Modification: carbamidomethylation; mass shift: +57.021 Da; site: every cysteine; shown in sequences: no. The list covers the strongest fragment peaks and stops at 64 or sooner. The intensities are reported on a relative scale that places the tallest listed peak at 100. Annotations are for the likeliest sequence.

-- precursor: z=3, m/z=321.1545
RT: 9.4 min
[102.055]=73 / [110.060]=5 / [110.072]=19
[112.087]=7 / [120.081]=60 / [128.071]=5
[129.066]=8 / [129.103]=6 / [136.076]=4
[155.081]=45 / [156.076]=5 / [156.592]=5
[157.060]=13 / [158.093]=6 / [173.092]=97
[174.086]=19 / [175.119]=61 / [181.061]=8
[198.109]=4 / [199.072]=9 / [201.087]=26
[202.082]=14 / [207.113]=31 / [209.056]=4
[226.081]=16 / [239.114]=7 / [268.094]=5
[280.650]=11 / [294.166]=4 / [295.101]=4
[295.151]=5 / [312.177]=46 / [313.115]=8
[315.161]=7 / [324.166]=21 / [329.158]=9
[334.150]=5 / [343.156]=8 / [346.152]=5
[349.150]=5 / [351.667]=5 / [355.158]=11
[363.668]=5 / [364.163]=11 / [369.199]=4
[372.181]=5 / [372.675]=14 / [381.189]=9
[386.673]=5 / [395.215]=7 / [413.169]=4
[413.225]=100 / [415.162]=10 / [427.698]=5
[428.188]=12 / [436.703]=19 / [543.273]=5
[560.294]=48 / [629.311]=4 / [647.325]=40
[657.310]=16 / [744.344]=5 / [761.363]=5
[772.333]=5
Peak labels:
175.119: y(1) +R
312.177: y(2) +H
156.592: y(2)^2
413.225: y(3) +T
207.113: y(3)^2
560.294: y(4) +F
280.650: y(4)^2
647.325: y(5) +S
324.166: y(5)^2
761.363: y(6) +N
381.189: y(6)^2
201.087: b(2) +AE
158.093: y(1)-17
294.166: y(2)-18
295.151: y(2)-17
395.215: y(3)-18
198.109: y(3)-18^2
629.311: y(5)-18
315.161: y(5)-18^2
744.344: y(6)-17
372.181: y(6)-18^2
372.675: y(6)-17^2
436.703: y(7)-18^2
173.092: a(2)
174.086: internal NS-28
202.082: internal NS
239.114: internal TH
349.150: internal NSF
102.055: E immonium
110.072: H immonium
112.087: R-17 immonium
120.081: F immonium
Matches: {"AENSFTHR": "99%"}
Modifications: none
Molecular formula: C40H60N14O14
Precursor mass error: +0.3 ppm
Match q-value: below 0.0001
Precursor neutral mass: 960.442 Da
Order taken from the database: A1-E2

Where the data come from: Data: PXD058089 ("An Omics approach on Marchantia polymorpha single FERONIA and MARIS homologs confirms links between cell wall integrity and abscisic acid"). Sample origin: Marchantia polymorpha. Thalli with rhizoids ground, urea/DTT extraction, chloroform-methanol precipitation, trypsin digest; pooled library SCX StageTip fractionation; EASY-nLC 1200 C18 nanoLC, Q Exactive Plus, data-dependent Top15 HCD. Conditions of this sample: run type: fraction series; material: thallus with rhizoids; pooled conditions: Tak-1, Tak-2, Mpfer-1, Mpmri-1; extract: strong cation exchange fractionation; fraction: SCX fraction 8. The proteins had been digested by trypsin. Instrument used: Q Exactive Plus. Fragmentation used: HCD.